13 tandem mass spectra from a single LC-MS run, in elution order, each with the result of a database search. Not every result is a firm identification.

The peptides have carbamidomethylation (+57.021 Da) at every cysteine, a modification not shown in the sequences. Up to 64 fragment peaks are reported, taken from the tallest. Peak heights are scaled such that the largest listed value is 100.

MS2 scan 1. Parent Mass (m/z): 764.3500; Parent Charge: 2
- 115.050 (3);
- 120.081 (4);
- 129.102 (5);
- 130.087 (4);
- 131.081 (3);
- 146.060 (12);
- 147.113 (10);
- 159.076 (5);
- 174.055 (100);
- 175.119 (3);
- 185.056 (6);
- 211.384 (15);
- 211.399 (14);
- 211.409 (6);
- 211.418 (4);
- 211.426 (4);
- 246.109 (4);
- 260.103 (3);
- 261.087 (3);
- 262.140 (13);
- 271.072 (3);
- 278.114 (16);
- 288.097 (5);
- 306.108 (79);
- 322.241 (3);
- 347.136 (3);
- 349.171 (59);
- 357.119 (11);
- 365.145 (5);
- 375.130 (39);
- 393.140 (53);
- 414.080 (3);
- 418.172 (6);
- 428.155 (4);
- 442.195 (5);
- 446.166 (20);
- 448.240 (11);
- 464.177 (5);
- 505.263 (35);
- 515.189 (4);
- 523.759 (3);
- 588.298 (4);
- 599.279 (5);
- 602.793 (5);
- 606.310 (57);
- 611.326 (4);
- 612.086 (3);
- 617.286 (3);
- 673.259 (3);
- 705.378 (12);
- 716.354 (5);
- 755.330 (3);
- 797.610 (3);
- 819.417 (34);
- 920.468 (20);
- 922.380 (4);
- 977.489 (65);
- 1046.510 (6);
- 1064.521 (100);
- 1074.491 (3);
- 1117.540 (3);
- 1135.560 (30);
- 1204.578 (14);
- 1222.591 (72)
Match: SW(+31.99)SASGTNVTGVSDK (confidence 0.90)
Ions assigned: {"y1-H2O": 129.102, "y1-NH3": 130.087, "int. SA-CO": 131.081, "y1": 147.113, "int. SA": 159.076, "int. SAS": 246.109, "y2": 262.140, "a2": 278.114, "b2-H2O": 288.097, "b2": 306.108, "y3": 349.171, "a3": 365.145, "b3-H2O": 375.130, "b3": 393.140, "b4-H2O": 446.166, "y4": 448.240, "b4": 464.177, "y5": 505.263, "y11-H2O 2+": 523.759, "y6-H2O": 588.298, "y13-H2O 2+": 602.793, "y6": 606.310, "y7": 705.378, "y8": 819.417, "y9": 920.468, "y10": 977.489, "y11-H2O": 1046.510, "y11": 1064.521, "y12-H2O": 1117.540, "y12": 1135.560, "y13-H2O": 1204.578, "y13": 1222.591}

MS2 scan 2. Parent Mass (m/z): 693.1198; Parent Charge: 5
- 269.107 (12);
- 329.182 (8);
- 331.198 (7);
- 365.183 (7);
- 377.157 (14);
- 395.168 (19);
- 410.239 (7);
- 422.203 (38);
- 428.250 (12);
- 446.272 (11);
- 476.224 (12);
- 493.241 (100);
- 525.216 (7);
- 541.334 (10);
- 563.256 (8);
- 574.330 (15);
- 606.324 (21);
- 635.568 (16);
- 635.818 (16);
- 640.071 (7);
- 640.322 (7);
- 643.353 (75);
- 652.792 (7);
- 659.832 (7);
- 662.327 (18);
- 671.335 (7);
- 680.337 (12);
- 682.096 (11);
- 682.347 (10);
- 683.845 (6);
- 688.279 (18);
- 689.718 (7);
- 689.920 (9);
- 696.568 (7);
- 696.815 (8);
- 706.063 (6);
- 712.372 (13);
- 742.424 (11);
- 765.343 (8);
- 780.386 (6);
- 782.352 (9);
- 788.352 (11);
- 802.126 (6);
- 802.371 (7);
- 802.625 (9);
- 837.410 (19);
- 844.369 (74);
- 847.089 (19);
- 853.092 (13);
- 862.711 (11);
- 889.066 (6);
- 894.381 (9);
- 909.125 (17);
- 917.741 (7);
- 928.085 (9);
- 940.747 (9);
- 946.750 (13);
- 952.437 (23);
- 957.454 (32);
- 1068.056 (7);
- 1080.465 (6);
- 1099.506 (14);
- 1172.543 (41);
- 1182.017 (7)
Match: EQHVSVPVSHFDEDKFESGHAFDGSSIAGW(+31.99)K (confidence 0.40) or something else (confidence 0.60)
Ions assigned: {"int. SIAG": 329.182, "y2": 365.183, "b3-H2O": 377.157, "b3": 395.168, "y3": 422.203, "b4-H2O": 476.224, "y4": 493.241, "b5-H2O": 563.256, "y5": 606.324, "b6-H2O": 662.327, "b6": 680.337, "parent-NH3 5+": 689.718, "parent-NH3 5+ 13C": 689.920, "y7": 780.386, "y8": 837.410, "y23 3+": 862.711, "y25 3+": 928.085, "y9": 952.437, "y10": 1099.506}

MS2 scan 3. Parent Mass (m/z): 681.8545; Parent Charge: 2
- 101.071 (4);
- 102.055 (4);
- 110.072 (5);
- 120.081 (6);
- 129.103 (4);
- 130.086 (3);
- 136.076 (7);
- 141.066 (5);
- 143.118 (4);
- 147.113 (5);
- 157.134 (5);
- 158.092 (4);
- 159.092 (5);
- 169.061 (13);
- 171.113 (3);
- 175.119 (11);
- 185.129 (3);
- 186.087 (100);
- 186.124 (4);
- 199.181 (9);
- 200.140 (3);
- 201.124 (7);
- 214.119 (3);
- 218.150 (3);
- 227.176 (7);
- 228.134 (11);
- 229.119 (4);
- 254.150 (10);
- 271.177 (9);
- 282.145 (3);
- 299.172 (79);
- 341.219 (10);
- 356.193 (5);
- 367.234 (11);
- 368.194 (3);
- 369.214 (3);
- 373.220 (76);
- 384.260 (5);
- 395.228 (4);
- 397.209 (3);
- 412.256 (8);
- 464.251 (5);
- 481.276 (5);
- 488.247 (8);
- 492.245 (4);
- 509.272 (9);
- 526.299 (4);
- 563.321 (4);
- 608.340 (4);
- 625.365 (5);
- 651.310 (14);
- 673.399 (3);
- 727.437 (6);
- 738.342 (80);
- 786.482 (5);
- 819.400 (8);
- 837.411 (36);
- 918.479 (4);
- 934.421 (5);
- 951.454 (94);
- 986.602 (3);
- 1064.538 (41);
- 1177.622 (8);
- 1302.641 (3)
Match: ANLLNVSYDPTR (confidence 0.99)
Ions assigned: {"imm. Y": 136.076, "a2": 158.092, "b2-NH3": 169.061, "y1": 175.119, "b2": 186.087, "int. NV-CO": 186.124, "int. LL-CO": 199.181, "int. NL-CO": 200.140, "int. NV": 214.119, "int. LL": 227.176, "int. NL": 228.134, "a3": 271.177, "b3-NH3": 282.145, "b3": 299.172, "int. NLL": 341.219, "y3-NH3": 356.193, "y3": 373.220, "a4": 384.260, "b4-NH3": 395.228, "b4": 412.256, "y4": 488.247, "b5-NH3": 509.272, "b5": 526.299, "b6-NH3": 608.340, "b6": 625.365, "y5": 651.310, "y6": 738.342, "y7-H2O": 819.400, "y7": 837.411, "y8-NH3": 934.421, "y8": 951.454, "y9": 1064.538, "y10": 1177.622}

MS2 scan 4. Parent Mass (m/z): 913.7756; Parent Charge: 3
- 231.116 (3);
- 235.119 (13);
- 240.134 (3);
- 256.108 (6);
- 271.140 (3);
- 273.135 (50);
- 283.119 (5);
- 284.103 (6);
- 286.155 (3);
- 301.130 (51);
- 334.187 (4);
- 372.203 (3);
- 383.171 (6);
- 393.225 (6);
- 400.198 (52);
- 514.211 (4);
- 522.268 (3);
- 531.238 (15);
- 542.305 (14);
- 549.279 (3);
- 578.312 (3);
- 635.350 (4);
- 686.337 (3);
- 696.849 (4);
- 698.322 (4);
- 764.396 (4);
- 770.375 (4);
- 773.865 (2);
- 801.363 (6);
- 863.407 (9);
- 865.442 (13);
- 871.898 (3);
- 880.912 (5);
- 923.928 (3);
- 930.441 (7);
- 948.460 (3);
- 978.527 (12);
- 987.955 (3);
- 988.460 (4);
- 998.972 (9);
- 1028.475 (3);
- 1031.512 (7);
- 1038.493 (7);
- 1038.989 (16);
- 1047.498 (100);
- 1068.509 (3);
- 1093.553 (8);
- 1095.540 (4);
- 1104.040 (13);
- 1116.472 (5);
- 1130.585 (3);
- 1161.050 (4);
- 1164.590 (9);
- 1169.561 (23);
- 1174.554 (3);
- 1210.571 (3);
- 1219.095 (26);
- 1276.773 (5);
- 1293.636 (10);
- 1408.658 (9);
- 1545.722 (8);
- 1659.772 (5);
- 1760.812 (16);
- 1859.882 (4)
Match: NWVMIPHVTNHDEADITELEAFR at M+2 (confidence 0.99)
Ions assigned: {"int. VM": 231.116, "int. PH": 235.119, "a2": 273.135, "b2-H2O": 283.119, "b2-NH3": 284.103, "int. WV": 286.155, "b2": 301.130, "int. PHV": 334.187, "a3": 372.203, "b3-NH3": 383.171, "y3": 393.225, "b3": 400.198, "b4-NH3": 514.211, "y4": 522.268, "b4": 531.238, "int. PHVTN": 549.279, "y5": 635.350, "int. PHVTNH": 686.337, "y6": 764.396, "y7": 865.442, "y15 2+": 880.912, "y16 2+": 930.441, "y8": 978.527, "y17 2+": 998.972, "y18-H2O 2+": 1038.493, "y18-NH3 2+": 1038.989, "y18 2+": 1047.498, "y9": 1093.553, "y19 2+": 1104.040, "y20-NH3 2+": 1161.050, "y10": 1164.590, "y20 2+": 1169.561, "y21-NH3 2+": 1210.571, "y21 2+": 1219.095, "y11": 1293.636, "y12": 1408.658, "y13": 1545.722, "y14": 1659.772, "y15": 1760.812, "y16": 1859.882}

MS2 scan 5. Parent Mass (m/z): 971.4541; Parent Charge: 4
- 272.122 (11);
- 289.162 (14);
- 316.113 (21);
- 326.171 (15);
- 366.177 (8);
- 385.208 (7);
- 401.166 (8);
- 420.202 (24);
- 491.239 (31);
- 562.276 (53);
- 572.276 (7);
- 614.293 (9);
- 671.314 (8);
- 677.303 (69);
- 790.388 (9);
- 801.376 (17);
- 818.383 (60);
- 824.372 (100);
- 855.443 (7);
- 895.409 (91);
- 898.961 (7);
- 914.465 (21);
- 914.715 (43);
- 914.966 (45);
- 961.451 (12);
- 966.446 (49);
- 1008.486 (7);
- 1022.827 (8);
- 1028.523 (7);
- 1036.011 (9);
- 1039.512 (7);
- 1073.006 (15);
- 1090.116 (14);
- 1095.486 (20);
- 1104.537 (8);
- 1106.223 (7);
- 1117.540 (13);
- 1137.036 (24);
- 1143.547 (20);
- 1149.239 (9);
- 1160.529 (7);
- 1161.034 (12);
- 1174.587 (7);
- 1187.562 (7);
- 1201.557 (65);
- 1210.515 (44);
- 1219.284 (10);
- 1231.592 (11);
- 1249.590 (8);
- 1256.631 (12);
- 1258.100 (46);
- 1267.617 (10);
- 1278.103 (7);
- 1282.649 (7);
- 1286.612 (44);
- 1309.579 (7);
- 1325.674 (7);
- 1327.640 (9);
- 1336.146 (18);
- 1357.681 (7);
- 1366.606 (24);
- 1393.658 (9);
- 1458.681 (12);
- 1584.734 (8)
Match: LHDTFGFPLDLTQDVCREQEIGVDEAAFDAAMNR at M+2 (confidence 0.99)
Ions assigned: {"int. GVD": 272.122, "y2": 289.162, "int. DEA": 316.113, "int. PLD": 326.171, "b3": 366.177, "int. IGVD": 385.208, "int. GVDE": 401.166, "y3": 420.202, "y4": 491.239, "y5": 562.276, "b10 2+": 572.276, "b5": 614.293, "b6": 671.314, "y6": 677.303, "a7": 790.388, "b20 3+": 801.376, "b7": 818.383, "y7": 824.372, "y8": 895.409, "y9": 966.446, "b17 2+": 1008.486, "b9": 1028.523, "b18 2+": 1073.006, "y10": 1095.486, "b19 2+": 1137.036, "b10": 1143.547, "b20 2+": 1201.557, "y11": 1210.515, "b21-NH3 2+": 1249.590, "b11": 1256.631, "b21 2+": 1258.100, "b22-NH3 2+": 1278.103, "b22 2+": 1286.612, "y12": 1309.579, "b23-NH3 2+": 1327.640, "b23 2+": 1336.146, "b12": 1357.681, "y13": 1366.606, "b24 2+": 1393.658}

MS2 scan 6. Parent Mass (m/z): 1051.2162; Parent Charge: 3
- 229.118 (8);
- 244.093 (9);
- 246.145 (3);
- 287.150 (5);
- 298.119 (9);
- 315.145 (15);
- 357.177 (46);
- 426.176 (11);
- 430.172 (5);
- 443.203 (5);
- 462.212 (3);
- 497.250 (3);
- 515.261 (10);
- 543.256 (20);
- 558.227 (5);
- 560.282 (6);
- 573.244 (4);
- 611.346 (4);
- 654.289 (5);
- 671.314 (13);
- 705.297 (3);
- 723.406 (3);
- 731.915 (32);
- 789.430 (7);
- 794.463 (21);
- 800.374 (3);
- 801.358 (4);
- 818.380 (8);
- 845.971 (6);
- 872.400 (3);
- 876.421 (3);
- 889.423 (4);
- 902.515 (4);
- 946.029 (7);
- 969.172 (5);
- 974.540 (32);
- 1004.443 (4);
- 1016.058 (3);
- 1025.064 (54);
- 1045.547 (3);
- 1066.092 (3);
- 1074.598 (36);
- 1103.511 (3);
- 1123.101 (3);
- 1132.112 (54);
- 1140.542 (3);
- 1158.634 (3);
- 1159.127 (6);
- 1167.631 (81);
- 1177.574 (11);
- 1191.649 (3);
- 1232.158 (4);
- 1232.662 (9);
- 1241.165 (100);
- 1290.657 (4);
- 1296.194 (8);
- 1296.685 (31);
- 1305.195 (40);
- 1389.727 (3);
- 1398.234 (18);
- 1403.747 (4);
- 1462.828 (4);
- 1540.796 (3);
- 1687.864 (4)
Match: LN(+0.98)QWQFADVTGSLIDQLGVRDHAAGVALR (confidence 0.95)
Ions assigned: {"b2": 229.118, "int. N(+0.98)Q": 244.093, "int. QW-CO": 287.150, "int. QW": 315.145, "b3": 357.177, "int. N(+0.98)QW": 430.172, "int. QWQ": 443.203, "int. WQF": 462.212, "a4": 515.261, "b4": 543.256, "int. N(+0.98)QWQ": 558.227, "y12 2+": 611.346, "b5-NH3": 654.289, "b5": 671.314, "y14-NH3 2+": 723.406, "y14 2+": 731.915, "y15 2+": 789.430, "y8": 794.463, "b6-H2O": 800.374, "b6-NH3": 801.358, "b6": 818.380, "y16 2+": 845.971, "b7-NH3": 872.400, "b7": 889.423, "y17 2+": 902.515, "y18 2+": 946.029, "y19 2+": 974.540, "b8": 1004.443, "y20-H2O 2+": 1016.058, "y20 2+": 1025.064, "parent-NH3 3+": 1045.547, "y21-NH3 2+": 1066.092, "y21 2+": 1074.598, "b9": 1103.511, "y22-H2O 2+": 1123.101, "y22 2+": 1132.112, "y23-H2O 2+": 1158.634, "y23-NH3 2+": 1159.127, "y23 2+": 1167.631, "y24-H2O 2+": 1232.158, "y24-NH3 2+": 1232.662, "y24 2+": 1241.165, "y25-H2O 2+": 1296.194, "y25-NH3 2+": 1296.685, "y25 2+": 1305.195, "y26-NH3 2+": 1389.727, "y26 2+": 1398.234, "y14": 1462.828}

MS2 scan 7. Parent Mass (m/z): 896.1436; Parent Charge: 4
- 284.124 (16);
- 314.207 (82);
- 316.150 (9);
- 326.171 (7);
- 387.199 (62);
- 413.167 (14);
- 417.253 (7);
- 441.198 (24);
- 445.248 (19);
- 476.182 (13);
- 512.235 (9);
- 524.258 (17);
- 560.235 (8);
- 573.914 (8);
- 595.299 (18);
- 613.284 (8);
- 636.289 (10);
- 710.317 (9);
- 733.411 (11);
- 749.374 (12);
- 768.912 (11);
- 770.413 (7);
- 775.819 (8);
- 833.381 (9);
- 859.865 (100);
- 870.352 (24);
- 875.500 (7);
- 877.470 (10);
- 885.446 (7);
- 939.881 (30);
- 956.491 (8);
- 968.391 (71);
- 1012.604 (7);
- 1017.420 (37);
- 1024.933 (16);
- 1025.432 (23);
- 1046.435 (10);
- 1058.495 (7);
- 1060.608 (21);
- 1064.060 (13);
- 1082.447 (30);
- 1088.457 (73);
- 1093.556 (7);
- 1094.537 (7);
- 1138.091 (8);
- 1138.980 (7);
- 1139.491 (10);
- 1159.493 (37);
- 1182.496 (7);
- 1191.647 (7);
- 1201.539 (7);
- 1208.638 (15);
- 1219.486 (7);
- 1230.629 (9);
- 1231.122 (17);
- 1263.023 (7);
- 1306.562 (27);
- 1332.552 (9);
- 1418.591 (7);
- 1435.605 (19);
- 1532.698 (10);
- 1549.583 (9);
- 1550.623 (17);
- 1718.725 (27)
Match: TVLMPDLDATCSLDLGCPADEFAAFCDAHPDR at M+1 (confidence 0.99)
Ions assigned: {"int. PAD": 284.124, "b3": 314.207, "int. SLD": 316.150, "int. PDL": 326.171, "y3": 387.199, "int. PADE": 413.167, "a4": 417.253, "int. PDLD": 441.198, "b4": 445.248, "int. CSLD": 476.182, "int. PDLDA": 512.235, "y4": 524.258, "int. PADEF": 560.235, "y5": 595.299, "int. PDLDAT": 613.284, "y6": 710.317, "b7": 770.413, "y13 2+": 775.819, "y15 2+": 859.865, "y7": 870.352, "b8": 885.446, "y16 2+": 939.881, "y17 2+": 968.391, "y8": 1017.420, "y18 2+": 1024.933, "y18 2+ 13C": 1025.432, "y19 2+": 1082.447, "y9": 1088.457, "y20 2+": 1138.980, "y20 2+ 13C": 1139.491, "y10": 1159.493, "y21 2+": 1182.496, "y11": 1306.562, "y12-NH3": 1418.591, "y12": 1435.605, "b14": 1532.698, "y13": 1550.623, "y15": 1718.725}

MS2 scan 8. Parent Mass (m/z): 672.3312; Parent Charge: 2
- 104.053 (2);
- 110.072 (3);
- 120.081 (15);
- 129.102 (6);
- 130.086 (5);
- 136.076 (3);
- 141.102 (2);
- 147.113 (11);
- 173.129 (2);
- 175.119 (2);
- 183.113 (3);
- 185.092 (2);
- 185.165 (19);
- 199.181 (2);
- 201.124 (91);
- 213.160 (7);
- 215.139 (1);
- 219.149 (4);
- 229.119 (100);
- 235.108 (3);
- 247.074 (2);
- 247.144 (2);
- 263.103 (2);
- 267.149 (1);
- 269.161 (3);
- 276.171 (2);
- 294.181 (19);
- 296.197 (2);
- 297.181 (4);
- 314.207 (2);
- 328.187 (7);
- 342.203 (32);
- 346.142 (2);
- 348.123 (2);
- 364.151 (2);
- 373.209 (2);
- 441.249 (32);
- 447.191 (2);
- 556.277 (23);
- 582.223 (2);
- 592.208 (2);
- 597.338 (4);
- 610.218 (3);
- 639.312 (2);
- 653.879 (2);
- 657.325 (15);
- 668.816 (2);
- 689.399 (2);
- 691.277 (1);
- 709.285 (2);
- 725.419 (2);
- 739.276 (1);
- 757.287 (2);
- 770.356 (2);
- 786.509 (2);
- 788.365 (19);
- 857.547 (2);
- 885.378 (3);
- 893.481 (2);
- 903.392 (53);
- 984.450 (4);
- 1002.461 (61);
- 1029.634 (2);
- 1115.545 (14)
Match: DLIVDMTN(+0.98)FFK (confidence 0.99)
Ions assigned: {"imm. M": 104.053, "imm. F": 120.081, "y1-H2O": 129.102, "y1-NH3": 130.086, "y1": 147.113, "int. IV-CO": 185.165, "a2": 201.124, "int. IV": 213.160, "b2": 229.119, "int. N(+0.98)F-CO": 235.108, "int. DM": 247.074, "int. N(+0.98)F": 263.103, "y2-H2O": 276.171, "y2": 294.181, "a3": 314.207, "int. IVD": 328.187, "b3": 342.203, "int. VDM": 346.142, "int. DMT": 348.123, "int. TN(+0.98)F": 364.151, "y3": 441.249, "int. VDMT": 447.191, "y4": 556.277, "y5-H2O": 639.312, "y5": 657.325, "y6-H2O": 770.356, "y6": 788.365, "y7-H2O": 885.378, "y7": 903.392, "y8-H2O": 984.450, "y8": 1002.461, "y9": 1115.545}

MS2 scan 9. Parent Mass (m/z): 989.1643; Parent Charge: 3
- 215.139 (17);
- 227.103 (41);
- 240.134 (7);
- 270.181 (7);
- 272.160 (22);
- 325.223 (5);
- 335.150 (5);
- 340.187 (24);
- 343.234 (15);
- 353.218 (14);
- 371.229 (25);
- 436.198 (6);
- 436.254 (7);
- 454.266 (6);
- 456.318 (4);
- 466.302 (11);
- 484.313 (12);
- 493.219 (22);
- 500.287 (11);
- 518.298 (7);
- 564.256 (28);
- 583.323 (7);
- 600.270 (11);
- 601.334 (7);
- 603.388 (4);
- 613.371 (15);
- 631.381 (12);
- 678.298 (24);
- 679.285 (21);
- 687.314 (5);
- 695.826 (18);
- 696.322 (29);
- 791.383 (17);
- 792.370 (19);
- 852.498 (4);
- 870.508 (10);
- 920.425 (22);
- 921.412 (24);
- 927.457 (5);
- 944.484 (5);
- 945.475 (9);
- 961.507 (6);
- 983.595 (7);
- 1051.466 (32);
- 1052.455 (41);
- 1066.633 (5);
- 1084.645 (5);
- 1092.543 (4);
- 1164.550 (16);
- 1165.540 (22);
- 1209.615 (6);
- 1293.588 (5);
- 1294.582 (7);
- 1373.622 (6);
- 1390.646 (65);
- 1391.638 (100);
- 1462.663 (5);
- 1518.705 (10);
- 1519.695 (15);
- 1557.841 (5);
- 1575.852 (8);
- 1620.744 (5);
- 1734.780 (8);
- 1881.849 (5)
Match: TLGVIFPAALTFNTGAPEIMEIN(+0.98)AGTCR (confidence 0.60) or TLGVIFPAALTFN(+0.98)TGAPEIMEINAGTCR (confidence 0.20) or something else (confidence 0.20)
Positional isomers that this scan does not fully resolve.
Ions assigned (best match): {"b2": 215.139, "int. PE": 227.103, "int. PAA": 240.134, "int. LGV": 270.181, "b3": 272.160, "y2": 335.150, "int. PEI": 340.187, "a4": 343.234, "b4-H2O": 353.218, "b4": 371.229, "y3": 436.198, "int. PAALT": 454.266, "a5": 456.318, "b5-H2O": 466.302, "b5": 484.313, "y4": 493.219, "y5": 564.256, "int. PEIME": 600.270, "int. PAALTF": 601.334, "a6": 603.388, "b6-H2O": 613.371, "b6": 631.381, "y6": 679.285, "y12-H2O 2+": 687.314, "y12 2+": 696.322, "y7": 792.370, "b9-H2O": 852.498, "b9": 870.508, "y8": 921.412, "b10": 983.595, "y9": 1052.455, "b11-H2O": 1066.633, "b11": 1084.645, "y10": 1165.540, "y11": 1294.582, "y12-H2O": 1373.622, "y12": 1391.638, "y13": 1462.663, "y14": 1519.695, "b16-NH3": 1557.841, "y15": 1620.744, "y16": 1734.780, "y17": 1881.849}

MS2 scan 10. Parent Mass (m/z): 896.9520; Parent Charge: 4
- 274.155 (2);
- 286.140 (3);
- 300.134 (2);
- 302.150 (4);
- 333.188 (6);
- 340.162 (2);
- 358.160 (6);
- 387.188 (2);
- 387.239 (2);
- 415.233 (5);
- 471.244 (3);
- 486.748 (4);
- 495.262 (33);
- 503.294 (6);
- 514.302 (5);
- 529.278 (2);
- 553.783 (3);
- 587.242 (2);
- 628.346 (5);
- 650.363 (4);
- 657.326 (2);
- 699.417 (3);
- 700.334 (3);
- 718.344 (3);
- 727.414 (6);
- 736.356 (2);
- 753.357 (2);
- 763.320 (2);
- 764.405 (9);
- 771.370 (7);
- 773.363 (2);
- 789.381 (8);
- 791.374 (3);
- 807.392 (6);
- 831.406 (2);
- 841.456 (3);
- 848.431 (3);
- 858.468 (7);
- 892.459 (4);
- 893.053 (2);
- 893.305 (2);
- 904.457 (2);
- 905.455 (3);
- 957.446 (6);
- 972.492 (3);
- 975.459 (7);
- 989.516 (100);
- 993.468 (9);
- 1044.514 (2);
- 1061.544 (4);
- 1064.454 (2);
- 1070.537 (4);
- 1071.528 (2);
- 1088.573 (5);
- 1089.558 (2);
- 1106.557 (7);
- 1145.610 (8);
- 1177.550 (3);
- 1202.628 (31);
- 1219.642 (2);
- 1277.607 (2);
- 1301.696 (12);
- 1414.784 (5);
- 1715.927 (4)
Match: TTTTSMLAWILEDAGYNPGFLVGGVPQNFGISAR at M+1 (confidence 0.75) or TTTTSMLAWILEDAGYN(+0.98)PGFLVGGVPQNFGISAR (confidence 0.20)
Deamidation and a 13C precursor both add about 1 Da.
Ions assigned (best match): {"b3-H2O": 286.140, "int. PGF": 302.150, "y3": 333.188, "int. PQN": 340.162, "int. LED": 358.160, "b4-H2O": 387.188, "int. PGFL": 415.233, "int. ILED": 471.244, "y9-NH3 2+": 486.748, "y9 2+": 495.262, "y5": 503.294, "int. PGFLV": 514.302, "y6": 650.363, "b7-H2O": 718.344, "b7": 736.356, "y7": 764.405, "b8-H2O": 789.381, "b8": 807.392, "y17 2+": 858.468, "y8": 892.459, "y9-NH3": 972.492, "b9-H2O": 975.459, "y9": 989.516, "b9": 993.468, "b10": 1106.557, "y11": 1145.610, "y12": 1202.628, "b11": 1219.642, "y13": 1301.696, "y14": 1414.784, "y17": 1715.927}

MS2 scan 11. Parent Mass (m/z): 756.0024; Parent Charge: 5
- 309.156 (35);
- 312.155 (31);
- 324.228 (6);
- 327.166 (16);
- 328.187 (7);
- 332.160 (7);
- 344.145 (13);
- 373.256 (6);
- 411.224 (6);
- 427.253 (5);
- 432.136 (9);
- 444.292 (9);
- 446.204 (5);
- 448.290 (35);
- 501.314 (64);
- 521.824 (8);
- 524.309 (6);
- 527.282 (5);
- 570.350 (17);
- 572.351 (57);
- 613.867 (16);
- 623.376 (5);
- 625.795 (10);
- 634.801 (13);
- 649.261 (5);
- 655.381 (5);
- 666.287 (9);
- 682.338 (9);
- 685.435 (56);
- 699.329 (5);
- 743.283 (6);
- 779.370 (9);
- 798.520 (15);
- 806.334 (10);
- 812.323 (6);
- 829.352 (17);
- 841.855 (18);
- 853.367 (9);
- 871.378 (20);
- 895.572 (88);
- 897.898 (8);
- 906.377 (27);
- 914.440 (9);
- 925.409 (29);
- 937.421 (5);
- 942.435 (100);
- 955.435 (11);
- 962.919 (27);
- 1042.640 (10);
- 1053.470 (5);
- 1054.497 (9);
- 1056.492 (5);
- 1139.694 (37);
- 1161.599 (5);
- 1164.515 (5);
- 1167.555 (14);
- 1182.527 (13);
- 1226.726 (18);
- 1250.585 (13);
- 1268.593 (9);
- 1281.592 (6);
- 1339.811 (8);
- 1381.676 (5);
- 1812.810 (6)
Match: YPANYGYIPQTLSGDGDPVDVLVLSPFPILAGAVVR at M+2 (confidence 0.99)
Ions assigned: {"int. PQT-H2O": 309.156, "int. DPV": 312.155, "int. PIL": 324.228, "int. PQT": 327.166, "int. DVL": 328.187, "b3": 332.160, "y3": 373.256, "int. PVDV": 411.224, "int. VDVL": 427.253, "y4": 444.292, "b4": 446.204, "y9 2+": 448.290, "y5": 501.314, "y10 2+": 521.824, "int. PVDVL": 524.309, "int. PQTLS": 527.282, "y11 2+": 570.350, "y6": 572.351, "y12 2+": 613.867, "int. PVDVLV": 623.376, "b6-NH3": 649.261, "b6": 666.287, "y7": 685.435, "y8": 798.520, "b7-NH3": 812.323, "b7": 829.352, "y9": 895.572, "a8": 914.440, "b8-NH3": 925.409, "b8": 942.435, "y10": 1042.640, "y11": 1139.694, "b10": 1167.555, "y12": 1226.726, "b11-H2O": 1250.585, "b11": 1268.593, "y13": 1339.811, "b12": 1381.676, "b17": 1812.810}

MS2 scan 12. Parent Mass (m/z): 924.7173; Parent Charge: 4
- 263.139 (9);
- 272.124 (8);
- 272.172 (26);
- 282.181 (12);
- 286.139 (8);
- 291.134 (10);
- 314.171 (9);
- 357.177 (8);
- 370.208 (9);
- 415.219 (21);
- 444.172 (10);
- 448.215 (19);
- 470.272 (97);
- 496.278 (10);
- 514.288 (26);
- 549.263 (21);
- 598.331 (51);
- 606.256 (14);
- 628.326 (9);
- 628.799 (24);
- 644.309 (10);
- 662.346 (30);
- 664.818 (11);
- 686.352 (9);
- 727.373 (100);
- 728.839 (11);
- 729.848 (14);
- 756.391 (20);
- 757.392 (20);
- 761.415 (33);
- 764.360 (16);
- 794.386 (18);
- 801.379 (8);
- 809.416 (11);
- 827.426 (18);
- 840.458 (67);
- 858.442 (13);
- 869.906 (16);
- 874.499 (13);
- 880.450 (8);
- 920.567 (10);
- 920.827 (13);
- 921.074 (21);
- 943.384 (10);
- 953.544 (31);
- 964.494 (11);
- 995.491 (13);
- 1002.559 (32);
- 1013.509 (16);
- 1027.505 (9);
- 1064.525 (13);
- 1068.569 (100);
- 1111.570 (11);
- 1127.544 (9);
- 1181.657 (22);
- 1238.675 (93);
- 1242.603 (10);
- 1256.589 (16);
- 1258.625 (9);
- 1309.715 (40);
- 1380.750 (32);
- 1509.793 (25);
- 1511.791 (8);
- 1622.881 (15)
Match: VTVDVNQAWNEAEAATGIAMLEAAGIDLIEQPTPR at M+2 (confidence 0.99)
Ions assigned: {"int. AEA": 272.124, "y2": 272.172, "b3-H2O": 282.181, "int. GID": 286.139, "int. VDV": 314.171, "int. AGID": 357.177, "b4": 415.219, "int. NEAE": 444.172, "y4": 470.272, "b5-H2O": 496.278, "b5": 514.288, "y5": 598.331, "b6": 628.326, "y6": 727.373, "b7": 756.391, "b7 13C": 757.392, "b8-H2O": 809.416, "b8": 827.426, "y7": 840.458, "y8": 953.544, "b9-H2O": 995.491, "b9": 1013.509, "y9": 1068.569, "b10": 1127.544, "y10": 1181.657, "y11": 1238.675, "b11": 1256.589, "y12": 1309.715, "y13": 1380.750, "y14": 1509.793, "y15": 1622.881}

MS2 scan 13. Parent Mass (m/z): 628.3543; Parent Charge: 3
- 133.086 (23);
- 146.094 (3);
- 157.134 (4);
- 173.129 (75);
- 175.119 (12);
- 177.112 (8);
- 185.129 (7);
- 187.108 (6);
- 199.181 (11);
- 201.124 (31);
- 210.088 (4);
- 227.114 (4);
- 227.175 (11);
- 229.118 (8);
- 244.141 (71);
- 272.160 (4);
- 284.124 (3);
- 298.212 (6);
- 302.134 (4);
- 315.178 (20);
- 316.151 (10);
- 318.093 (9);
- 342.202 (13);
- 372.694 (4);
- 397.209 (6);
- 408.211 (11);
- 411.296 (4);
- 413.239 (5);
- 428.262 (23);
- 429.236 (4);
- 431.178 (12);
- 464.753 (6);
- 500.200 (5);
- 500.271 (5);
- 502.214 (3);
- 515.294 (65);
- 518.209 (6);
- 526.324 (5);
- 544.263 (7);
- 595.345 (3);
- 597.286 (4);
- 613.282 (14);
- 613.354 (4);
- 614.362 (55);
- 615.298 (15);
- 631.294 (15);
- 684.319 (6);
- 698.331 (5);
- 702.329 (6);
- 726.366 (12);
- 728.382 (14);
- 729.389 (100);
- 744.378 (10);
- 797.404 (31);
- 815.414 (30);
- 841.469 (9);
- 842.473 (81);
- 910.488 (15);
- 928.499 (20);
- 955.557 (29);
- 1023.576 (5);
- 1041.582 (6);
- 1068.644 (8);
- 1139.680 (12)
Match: no reliable match

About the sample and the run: This one is from Cupriavidus necator H16. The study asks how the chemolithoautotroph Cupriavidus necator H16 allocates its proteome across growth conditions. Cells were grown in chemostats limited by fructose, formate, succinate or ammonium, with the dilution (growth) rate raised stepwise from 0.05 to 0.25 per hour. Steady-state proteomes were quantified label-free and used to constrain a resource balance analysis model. Peptides were produced with trypsin as the protease. Setup: Q Exactive HF, HCD.